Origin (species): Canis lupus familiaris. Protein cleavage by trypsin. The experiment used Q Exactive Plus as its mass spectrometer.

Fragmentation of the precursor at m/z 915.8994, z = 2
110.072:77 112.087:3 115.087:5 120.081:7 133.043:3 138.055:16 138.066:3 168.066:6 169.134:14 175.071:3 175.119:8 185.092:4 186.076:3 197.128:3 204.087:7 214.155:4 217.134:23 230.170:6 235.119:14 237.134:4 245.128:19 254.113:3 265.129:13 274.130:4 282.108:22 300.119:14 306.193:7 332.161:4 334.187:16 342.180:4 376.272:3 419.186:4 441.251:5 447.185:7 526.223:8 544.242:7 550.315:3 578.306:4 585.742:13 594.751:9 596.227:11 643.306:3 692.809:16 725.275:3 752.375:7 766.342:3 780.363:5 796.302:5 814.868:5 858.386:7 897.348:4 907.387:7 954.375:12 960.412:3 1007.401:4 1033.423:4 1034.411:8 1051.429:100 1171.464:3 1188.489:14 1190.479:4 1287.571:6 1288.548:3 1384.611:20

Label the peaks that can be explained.
- 110.072: immonium H
- 112.087: immonium R-NH3
- 120.081: immonium F
- 133.043: immonium C(cam)
- 169.134: internal PV-CO
- 175.071: a2+
- 175.119: y1+
- 185.092: internal SP
- 197.128: internal PV
- 217.134: internal PF-CO
- 235.119: internal HP
- 237.134: internal VH
- 245.128: internal PF
- 282.108: b3-H2O+
- 300.119: b3+
- 332.161: internal SPF
- 334.187: internal PVH
- 342.180: internal PFP
- 441.251: internal PFPV
- 447.185: b4+
- 526.223: y9++
- 544.242: b5+
- 578.306: internal PFPVH
- 585.742: y10-H2O++
- 594.751: y10++
- 596.227: y4+
- 643.306: b6+
- 692.809: y12++
- 725.275: y5+
- 752.375: a7+
- 766.342: y13++
- 780.363: b7+
- 796.302: y6+
- 814.868: y14++
- 858.386: y15++
- 897.348: y7+
- 907.387: prec-NH3++
- 954.375: y8+
- 1033.423: y9-H2O+
- 1034.411: y9-NH3+
- 1051.429: y9+
- 1171.464: y10-NH3+
- 1188.489: y10+
- 1287.571: y11+
- 1384.611: y12+

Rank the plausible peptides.
DSPFPVHPGTAEC[Carbamidomethyl]C[Carbamidomethyl]TR 99%

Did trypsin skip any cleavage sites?
No.